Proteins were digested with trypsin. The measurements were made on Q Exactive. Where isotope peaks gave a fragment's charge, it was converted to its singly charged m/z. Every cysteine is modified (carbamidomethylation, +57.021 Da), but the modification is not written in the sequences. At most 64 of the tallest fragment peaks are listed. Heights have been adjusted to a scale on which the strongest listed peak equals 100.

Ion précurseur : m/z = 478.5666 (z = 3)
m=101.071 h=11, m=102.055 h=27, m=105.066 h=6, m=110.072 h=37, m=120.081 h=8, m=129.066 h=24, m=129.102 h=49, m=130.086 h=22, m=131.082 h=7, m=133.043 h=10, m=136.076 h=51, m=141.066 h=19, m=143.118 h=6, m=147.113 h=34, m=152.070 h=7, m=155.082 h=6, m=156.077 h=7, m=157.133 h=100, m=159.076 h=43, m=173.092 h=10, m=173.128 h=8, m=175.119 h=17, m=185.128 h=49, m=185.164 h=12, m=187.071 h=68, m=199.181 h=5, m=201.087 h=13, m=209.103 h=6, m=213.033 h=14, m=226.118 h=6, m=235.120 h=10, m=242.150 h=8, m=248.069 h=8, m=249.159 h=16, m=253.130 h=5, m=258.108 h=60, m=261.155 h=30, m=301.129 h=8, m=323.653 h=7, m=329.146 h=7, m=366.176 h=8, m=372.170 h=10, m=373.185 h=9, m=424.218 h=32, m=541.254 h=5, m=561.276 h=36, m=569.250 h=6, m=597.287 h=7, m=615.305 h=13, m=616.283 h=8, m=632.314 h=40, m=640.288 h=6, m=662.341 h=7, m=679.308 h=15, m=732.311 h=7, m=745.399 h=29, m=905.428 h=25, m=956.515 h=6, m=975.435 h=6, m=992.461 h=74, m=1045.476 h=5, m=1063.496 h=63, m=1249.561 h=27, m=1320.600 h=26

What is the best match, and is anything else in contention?
IAGEASCLAHYNK
Match probability: 99%

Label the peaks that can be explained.
147.11: y1
261.16: y2
131.08: y2++
424.22: y3
561.28: y4
632.31: y5
745.40: y6
905.43: y7
992.46: y8
1063.50: y9
1249.56: y11
1320.60: y12
185.13: b2
242.15: b3
129.10: y1-H2O
130.09: y1-NH3
975.44: y8-NH3
616.28: y11-H2O++
157.13: a2
101.07: internal-AG-CO
129.07: internal-AG
141.07: internal-AS-H2O
159.08: internal-AS
173.09: internal-EA-CO
187.07: internal-GE
201.09: internal-EA
209.10: internal-AH
248.07: internal-SC
258.11: internal-AGE
301.13: internal-HY
329.15: internal-AGEA
102.06: imm(E)
110.07: imm(H)
133.04: imm(C(cam))
136.08: imm(Y)

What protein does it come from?
Histone H2B (si:dkey-261m9.19, X1WDH8), residues 72 to 84.

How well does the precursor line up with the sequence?
Theory gives m/z 478.5662; the error is then +0.7 ppm.

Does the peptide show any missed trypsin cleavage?
No missed cleavages.